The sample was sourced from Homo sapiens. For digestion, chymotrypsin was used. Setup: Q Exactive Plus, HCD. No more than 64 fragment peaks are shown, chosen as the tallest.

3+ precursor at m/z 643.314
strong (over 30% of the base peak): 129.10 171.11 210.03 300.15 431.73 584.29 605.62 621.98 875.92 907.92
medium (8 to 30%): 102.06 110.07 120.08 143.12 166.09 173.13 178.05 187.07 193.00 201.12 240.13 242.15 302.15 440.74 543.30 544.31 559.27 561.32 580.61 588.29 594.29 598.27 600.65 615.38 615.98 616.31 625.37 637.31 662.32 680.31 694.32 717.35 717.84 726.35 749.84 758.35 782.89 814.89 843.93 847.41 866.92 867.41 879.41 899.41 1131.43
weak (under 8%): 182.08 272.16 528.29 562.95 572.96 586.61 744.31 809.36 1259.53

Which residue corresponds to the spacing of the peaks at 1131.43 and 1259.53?
Measured gap 128.10 versus residue mass 128.09: a match to lysine (K).

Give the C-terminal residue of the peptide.
Phenylalanine (F)

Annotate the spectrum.
166.09 [y1 +F] | 744.31 [y5] | 1131.43 [y8 +EEE] | 1259.53 [y9 +K] | 694.32 [y10^2+ +K] | 758.35 [y11^2+ +Q] | 814.89 [y12^2+ +L] | 879.41 [y13^2+ +E] | 586.61 [y13^3+] | 907.92 [y14^2+ +G] | 605.62 [y14^3+] | 171.11 [b2 +LG] | 300.15 [b3 +E] | 528.29 [b9^2+] | 680.31 [y5-CH4SO] | 809.36 [y6-CH4SO] | 662.32 [y10-CH4SO^2+] | 726.35 [y11-CH4SO^2+] | 749.84 [y11-NH3^2+] | 782.89 [y12-CH4SO^2+] | 847.41 [y13-CH4SO^2+] | 875.92 [y14-CH4SO^2+] | 899.41 [y14-NH3^2+] | 143.12 [a2] | 272.16 [a3] | 621.98 [precursor-CH4SO^3+] | 637.31 [precursor-H2O^3+] | 102.06 [Imm-E] | 120.08 [Imm-F]

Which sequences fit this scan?
LGELQKKEEEM(ox)RQM(ox)F
Posterior probability: 99%
Alternative assignments: -